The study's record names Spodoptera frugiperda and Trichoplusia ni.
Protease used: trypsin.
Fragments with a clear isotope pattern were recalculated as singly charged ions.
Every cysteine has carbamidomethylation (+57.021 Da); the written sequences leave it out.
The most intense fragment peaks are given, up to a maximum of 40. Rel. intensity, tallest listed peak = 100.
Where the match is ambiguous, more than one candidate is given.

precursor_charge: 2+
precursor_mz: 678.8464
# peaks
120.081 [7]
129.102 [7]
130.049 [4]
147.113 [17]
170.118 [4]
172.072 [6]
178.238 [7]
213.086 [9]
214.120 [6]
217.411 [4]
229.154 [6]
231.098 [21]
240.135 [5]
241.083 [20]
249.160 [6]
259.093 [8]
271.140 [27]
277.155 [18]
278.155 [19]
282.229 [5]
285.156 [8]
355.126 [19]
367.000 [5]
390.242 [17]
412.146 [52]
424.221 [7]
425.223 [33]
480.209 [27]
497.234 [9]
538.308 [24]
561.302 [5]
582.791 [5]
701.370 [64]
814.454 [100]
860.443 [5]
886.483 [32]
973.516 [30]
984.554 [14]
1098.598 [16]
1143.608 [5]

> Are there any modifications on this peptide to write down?
Nope.

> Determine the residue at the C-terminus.
Lysine, written K.

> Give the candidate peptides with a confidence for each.
EENGIIYLFMK
Posterior probability: 0.99

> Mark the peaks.
y1 +K 147.113; y2 +M 278.155; y3 +F 425.223; y4 +L 538.308; y5 +Y 701.370; y6 +I 814.454; y8 +GI 984.554; y9 +N 1098.598; b2 +EE 259.093; y1-18 129.102; b2-18 241.083; b3-18 355.126; b4-18 412.146; a2 231.098; internal NG 172.072; internal IY-28 249.160; internal IY 277.155; internal NGI 285.156; internal IIY 390.242; internal YLF 424.221; immonium F 120.081

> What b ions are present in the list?
b2.

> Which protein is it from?
Protein MAK16 homolog (LOC113507314, A0A7E5WYN5, Trichoplusia ni), residues 55 to 65.

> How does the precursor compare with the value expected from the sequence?
Against the calculated m/z of 678.8470, the error is -0.9 ppm.

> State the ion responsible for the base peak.
m/z 814.454 is identified as y6, representing the last 6 residues (IYLFMK), charge 1+.